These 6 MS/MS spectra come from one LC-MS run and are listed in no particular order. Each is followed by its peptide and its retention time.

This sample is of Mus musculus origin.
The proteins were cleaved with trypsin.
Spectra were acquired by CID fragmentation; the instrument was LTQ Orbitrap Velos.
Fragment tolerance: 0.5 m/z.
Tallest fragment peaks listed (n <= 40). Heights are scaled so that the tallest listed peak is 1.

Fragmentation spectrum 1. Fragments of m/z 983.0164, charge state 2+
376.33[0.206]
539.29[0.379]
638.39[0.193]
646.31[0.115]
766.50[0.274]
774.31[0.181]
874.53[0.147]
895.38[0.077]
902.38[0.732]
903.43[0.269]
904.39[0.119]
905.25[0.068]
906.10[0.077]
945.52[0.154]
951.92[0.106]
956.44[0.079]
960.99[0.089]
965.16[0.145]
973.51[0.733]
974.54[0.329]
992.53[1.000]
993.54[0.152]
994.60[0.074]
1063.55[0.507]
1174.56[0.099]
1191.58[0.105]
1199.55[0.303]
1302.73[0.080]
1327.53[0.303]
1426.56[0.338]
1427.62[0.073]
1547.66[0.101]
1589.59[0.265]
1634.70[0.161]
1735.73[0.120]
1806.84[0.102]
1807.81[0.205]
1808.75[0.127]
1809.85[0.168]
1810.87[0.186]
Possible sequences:
1. (+229.16)-TSC(+125.05)QQAPEQVYK(+229.16)	firm, 99%
Assignments: y1 376.33, y2 539.29, y3 638.39, b3 646.31, y4 766.50, b4 774.31, a5 874.53, y5 895.38, b5 902.38, b5 isotope 903.43, a6 945.52, b6-NH3 956.44, b6 973.51, y6 992.53, y6 isotope 993.54, y7 1063.55, y8-NH3 1174.56, y8 1191.58, b8 1199.55, y9-NH3 1302.73, b9 1327.53, b10 1426.56, b10 isotope 1427.62, y10 1547.66, b11 1589.59, y11 1634.70
Eluted at 26.4 min

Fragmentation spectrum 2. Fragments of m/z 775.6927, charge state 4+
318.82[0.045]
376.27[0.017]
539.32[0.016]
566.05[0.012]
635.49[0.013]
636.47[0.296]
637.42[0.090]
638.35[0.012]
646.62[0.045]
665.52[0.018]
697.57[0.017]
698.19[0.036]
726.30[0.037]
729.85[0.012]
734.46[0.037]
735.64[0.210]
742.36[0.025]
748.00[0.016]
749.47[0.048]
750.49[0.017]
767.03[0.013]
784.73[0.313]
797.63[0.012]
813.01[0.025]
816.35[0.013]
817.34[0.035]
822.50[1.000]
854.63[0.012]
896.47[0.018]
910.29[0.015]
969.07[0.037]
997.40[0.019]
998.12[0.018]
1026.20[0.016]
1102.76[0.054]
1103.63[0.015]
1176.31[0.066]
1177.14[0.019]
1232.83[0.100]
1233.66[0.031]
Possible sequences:
1. (+229.16)-K(+229.16)K(+229.16)GEPGPPDC(+125.05)DGPLFLPYK(+229.16)	firm, 99%
Assignments: y3^2 318.82, y3 636.47, y3 isotope 637.42, b11^3 646.62, b14^3 735.64, y4 749.47, y4 isotope 750.49, b15^3 784.73, b16^3 822.50, b11^2 969.07, b15^2 1176.31, b16^2 1232.83
Eluted at 67.3 min

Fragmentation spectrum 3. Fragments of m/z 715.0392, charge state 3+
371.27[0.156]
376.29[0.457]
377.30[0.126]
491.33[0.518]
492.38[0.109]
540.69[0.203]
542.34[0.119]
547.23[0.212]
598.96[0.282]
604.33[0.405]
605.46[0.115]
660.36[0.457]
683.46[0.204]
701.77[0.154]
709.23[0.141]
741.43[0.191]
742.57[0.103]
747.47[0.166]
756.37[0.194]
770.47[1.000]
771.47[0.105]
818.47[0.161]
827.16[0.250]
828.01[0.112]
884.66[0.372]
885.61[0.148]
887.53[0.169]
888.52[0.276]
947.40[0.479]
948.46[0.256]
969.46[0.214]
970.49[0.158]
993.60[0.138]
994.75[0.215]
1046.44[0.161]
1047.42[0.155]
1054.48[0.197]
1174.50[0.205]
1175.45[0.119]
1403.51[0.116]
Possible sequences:
1. (+229.16)-GEMSLAEVQC(+125.05)HLDK(+229.16)	firm, 98%
Assignments: y4^2 371.27, y1 376.29, y1 isotope 377.30, y2 491.33, y2 isotope 492.38, b3 547.23, y7^2 598.96, y3 604.33, y3 isotope 605.46, b10^2 701.77, prec-H2O^3 709.23, y4 741.43, y4 isotope 742.57, b5 747.47, b11^2 770.47, b12^2 827.16, b13^2 884.66, b7 947.40, b7 isotope 948.46, y5 969.46, y5 isotope 970.49, b8 1046.44, b9 1174.50, b9 isotope 1175.45
Eluted at 56.2 min

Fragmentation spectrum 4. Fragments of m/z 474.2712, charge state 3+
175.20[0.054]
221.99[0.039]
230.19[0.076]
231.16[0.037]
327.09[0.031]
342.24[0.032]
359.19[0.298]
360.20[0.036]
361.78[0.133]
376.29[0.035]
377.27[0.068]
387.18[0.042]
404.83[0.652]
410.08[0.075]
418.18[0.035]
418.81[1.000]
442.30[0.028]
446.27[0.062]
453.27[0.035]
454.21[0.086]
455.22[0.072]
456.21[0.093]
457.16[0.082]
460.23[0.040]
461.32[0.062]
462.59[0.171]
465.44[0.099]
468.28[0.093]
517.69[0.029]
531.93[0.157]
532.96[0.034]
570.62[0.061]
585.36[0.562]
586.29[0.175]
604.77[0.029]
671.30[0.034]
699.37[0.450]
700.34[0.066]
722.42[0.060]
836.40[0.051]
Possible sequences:
1. (+229.16)-C(+125.05)QLHLLPSR	firm, 99%
Assignments: y1 175.20, y3-NH3 342.24, y3 359.19, y3 isotope 360.20, y6^2 361.78, y4-H2O 454.21, prec-H2O^3 468.28, b6^2 531.93, y5 585.36, a3 671.30, b3 699.37, b3 isotope 700.34, y6 722.42, b4 836.40
Eluted at 41.8 min

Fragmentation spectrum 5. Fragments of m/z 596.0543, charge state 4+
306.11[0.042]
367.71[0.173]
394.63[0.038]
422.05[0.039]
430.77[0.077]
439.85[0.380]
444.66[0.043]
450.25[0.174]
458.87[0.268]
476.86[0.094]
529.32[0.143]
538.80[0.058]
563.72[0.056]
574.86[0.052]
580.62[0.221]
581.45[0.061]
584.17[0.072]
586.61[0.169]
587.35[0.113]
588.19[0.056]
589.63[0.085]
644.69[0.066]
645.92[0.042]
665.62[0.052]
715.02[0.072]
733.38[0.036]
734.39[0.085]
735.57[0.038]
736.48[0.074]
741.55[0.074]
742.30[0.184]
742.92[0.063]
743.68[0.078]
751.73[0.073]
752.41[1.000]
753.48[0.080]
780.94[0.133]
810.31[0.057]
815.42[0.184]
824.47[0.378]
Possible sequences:
1. (+229.16)-SK(+229.16)NQPFC(+125.05)DGSHFFQR	firm, 99%
Assignments: y5^2 367.71, y7^2 439.85, y3 450.25, b4^2 458.87, y11^2 733.38, y5 734.39, y5 isotope 735.57, b8^2 752.41, b9^2 780.94, b10-H2O^2 815.42, b10^2 824.47
Eluted at 36.0 min

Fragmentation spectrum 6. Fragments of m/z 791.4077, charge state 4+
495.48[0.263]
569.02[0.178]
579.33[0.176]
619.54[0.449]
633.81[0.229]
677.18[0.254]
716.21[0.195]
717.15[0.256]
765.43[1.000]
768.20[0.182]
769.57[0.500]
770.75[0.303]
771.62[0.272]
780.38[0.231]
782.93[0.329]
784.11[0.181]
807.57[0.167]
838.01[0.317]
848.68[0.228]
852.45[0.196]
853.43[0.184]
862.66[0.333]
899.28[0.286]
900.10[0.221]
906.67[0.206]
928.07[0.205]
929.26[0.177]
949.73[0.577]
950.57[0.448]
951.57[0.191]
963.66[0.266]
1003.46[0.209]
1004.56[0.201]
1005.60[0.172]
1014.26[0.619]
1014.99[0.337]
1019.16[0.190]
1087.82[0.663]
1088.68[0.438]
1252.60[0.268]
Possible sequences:
1. (+229.16)-AYDATTHFETTC(+125.05)DDIK(+229.16)DIYK(+229.16)	firm, 99%
Assignments: b7^2 495.48, b8^2 569.02, b3 579.33, y6^2 619.54, y7^2 677.18, b17^3 838.01, b12^2 or y9^2 848.68, b6 852.45, y10^2 899.28, y11^2 949.73, b14^2 963.66, y12^2 1014.26, y13^2 1087.82
Eluted at 71.7 min